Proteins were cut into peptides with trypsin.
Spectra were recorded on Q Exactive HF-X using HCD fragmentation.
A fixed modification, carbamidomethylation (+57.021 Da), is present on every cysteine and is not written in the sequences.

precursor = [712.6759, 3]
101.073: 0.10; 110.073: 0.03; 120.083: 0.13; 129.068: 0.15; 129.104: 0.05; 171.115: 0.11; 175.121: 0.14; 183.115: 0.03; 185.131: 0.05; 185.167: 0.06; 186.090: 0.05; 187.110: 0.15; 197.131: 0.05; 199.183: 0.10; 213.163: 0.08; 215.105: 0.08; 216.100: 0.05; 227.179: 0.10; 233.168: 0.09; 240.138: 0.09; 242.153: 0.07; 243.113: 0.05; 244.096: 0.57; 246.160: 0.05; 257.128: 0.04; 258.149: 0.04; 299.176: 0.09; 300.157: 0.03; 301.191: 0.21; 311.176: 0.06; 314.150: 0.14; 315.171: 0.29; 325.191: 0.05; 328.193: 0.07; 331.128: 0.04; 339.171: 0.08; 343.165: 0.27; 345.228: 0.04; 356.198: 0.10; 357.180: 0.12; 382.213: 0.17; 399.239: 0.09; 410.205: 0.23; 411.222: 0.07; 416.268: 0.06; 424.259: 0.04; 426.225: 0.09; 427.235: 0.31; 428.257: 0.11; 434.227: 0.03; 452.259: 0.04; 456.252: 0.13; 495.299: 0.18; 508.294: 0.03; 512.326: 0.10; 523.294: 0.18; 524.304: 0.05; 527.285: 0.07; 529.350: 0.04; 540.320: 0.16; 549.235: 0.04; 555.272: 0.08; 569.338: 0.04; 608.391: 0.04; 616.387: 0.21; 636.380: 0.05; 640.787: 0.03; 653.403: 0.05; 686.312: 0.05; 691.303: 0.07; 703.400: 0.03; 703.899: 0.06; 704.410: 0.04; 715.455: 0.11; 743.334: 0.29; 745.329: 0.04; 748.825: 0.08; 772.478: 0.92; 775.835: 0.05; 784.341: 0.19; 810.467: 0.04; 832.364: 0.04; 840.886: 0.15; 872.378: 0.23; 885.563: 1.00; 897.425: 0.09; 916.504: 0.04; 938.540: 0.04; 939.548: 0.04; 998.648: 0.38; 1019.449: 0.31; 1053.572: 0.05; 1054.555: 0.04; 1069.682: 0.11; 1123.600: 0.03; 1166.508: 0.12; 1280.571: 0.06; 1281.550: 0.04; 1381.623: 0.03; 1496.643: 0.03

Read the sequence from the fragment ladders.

At charge 3+, a precursor m/z of 712.6759 gives a neutral mass of 2135.006 Da.

Start at 19.018 (water plus a proton) and follow the y series from the C-terminus:
y1 175.121: +156.103 = R
y3 426.225: +251.104 = a gap that fits H + N (order open)
y4 555.272: +129.047 = E
y5 686.312: +131.040 = M
y6 743.334: +57.022 = G
y7 872.378: +129.044 = E
y8 1019.449: +147.071 = F
y9 1166.508: +147.059 = F
y10 1280.571: +114.063 = N
y11 1381.623: +101.052 = T
y12 1496.643: +115.020 = D
Delta (MH+ - last y): 639.37 = an unread stretch

Reading the b ions from the N-terminus, with a proton (1.007) as the start:
b? 129.068: +128.061 = a gap that fits Q, or A + G (order open)
b? 244.096: +115.028 = D
b? 343.165: +99.069 = V
b? 456.252: +113.087 = L/I
b? 569.338: +113.086 = L/I

b 569.338 plus y 1496.643 differs from the neutral mass plus two protons by 71.04 = A

That gives {128.061}DVLLADTNFFEGME{251.104}R; these steps do not settle the rest. L is written for L/I.

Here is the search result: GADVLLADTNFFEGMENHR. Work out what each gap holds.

GA weighs 128.059, for the gap of 128.061.
NH weighs 251.102, for the gap of 251.104.
Peptide mass: 2134.974 Da (calculated).

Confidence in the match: 0.99
Fragment assignments: b3 244.096, y8 1019.449, a4 315.171, y6 743.334, b4 343.165, y7 872.378, y13^2 784.341, b2 129.068, y14^2 840.886, y1 175.121, immonium F 120.083, b5 456.252, y9 1166.508, a5 428.257, a2 101.073, y3 426.225, y15^2 897.425, y4 555.272, y12^2 748.825, y11^2 691.303, internal DVL 328.193, y10 1280.571, y13-17^2 775.835, a3 216.100, y5 686.312, y14-17^2 832.364, b6 569.338, internal DTN 331.128, internal LAD 300.157, y10^2 640.787, y12 1496.643, immonium H 110.073, y11 1381.623
Probably co-isolated: LGANAILGVSIAVAR, charge 2, m/z 712.94; its peaks: b2 171.115, b3 242.153, y2 246.160, y3 345.228, b4 356.198, y4 416.268, b5 427.235, y5 529.350, b6 540.320, y6 616.387, b7 653.403, y7 715.455, y8 772.478, y9 885.563, y10 998.648, y11 1069.682